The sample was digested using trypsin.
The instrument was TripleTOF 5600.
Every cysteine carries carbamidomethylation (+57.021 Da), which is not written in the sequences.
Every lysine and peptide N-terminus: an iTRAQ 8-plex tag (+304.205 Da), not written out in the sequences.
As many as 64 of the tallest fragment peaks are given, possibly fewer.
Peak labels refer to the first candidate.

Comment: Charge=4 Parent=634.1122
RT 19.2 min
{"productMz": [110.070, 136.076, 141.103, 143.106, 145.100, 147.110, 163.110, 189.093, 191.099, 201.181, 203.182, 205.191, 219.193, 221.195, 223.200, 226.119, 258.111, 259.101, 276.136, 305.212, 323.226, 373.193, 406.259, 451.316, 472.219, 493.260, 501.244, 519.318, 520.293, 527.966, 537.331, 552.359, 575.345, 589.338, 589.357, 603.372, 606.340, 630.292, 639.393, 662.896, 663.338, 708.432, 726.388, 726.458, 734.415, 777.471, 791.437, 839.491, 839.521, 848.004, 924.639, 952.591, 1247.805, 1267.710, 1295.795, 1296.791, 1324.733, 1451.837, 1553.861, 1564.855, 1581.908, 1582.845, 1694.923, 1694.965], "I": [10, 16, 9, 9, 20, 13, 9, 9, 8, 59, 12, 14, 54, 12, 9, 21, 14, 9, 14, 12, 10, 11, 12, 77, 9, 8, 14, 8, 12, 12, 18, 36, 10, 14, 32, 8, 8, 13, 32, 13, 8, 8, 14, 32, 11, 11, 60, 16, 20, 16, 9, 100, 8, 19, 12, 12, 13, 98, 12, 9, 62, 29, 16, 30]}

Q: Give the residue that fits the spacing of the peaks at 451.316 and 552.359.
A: Gap of 101.043 observed, consistent with residue mass 101.048 for threonine (T).

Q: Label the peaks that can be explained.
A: 226.12 internal PQ, 305.21 whole tag, 406.26 b1, 451.32 y1, 501.24 internal PQFQ, 520.29 b2, 552.36 y2, 589.36 b5++, 639.39 y3, 662.90 b6++, 708.43 y4-H2O, 734.42 y10-NH3++, 791.44 b8++, 839.49 b9-NH3++, 839.52 y5, 848.00 b9++, 952.59 b3, 1564.86 b8-NH3, 1581.91 b8, 1694.97 b9

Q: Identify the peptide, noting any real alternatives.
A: TNKPQFQEIISSTK
Posterior probability: 99%
Other candidates: none found

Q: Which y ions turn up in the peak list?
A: y1, y2, y3 and y5.

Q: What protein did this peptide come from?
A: ATP synthase subunit alpha, chloroplastic (atpA, A0A191UJ70), residues 467 to 480; it is shared, with other genes numbering 2.